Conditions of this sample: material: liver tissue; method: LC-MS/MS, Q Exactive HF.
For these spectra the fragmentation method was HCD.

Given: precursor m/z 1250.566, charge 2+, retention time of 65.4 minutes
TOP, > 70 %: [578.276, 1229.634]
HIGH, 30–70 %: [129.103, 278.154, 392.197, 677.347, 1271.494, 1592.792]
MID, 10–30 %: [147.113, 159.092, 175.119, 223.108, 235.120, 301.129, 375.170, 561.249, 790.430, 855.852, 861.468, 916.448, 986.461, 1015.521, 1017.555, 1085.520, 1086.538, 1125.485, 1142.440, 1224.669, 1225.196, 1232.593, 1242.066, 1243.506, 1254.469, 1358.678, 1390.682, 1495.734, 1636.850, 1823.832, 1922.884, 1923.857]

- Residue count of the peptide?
  Length: 22 residues.

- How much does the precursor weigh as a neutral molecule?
  The expression (m/z − 1.00728) × 2 evaluates to 2499.117 Da.

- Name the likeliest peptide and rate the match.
  SYNNNEDAPHEPDGVALVWNMK (prob. 99%)

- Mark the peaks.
  129.103  y1-18
147.113  y1
159.092  W immonium
223.108  a2
235.120  internal-PH
278.154  y2
301.129  internal-WN
375.170  y3-17
392.197  y3
561.249  y4-17
578.276  y4
677.347  y5
790.430  y6
855.852  b16^2
861.468  y7
1017.555  y9
1142.440  b10
1229.634  y11
1243.506  a11
1254.469  b11-17
1271.494  b11
1358.678  y12
1495.734  y13
1592.792  y14

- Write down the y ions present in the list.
  y1, y2, y3, y4, y5, y6, y7, y9, y11, y12, y13 and y14.